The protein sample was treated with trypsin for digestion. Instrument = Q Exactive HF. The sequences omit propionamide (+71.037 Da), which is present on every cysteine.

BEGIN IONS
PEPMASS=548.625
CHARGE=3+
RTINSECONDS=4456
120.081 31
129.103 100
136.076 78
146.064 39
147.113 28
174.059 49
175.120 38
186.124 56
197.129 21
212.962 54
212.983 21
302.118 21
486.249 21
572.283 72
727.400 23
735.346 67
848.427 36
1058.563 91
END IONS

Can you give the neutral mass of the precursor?
1642.853 Da. Working: subtract the proton mass 1.00728 from the m/z, then multiply by 3.

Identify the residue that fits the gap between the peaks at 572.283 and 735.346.
The match is tyrosine (Y): gap 163.063, residue mass 163.063.

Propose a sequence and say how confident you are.
(ac)-MQVGKPILYSYFR
Probability correct: 99%

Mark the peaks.
1058.563 y8
136.076 imm. Y
572.283 y4
735.346 y5
186.124 int(GK)
174.059 b1
146.064 a1
175.120 y1
848.427 y6
120.081 imm. F
727.400 y12-NH3^2
302.118 b2

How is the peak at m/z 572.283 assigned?
The ion observed at m/z 572.283 is y4. It represents the last 4 residues (SYFR), charge 1+.

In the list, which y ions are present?
y1, y4, y5, y6 and y8.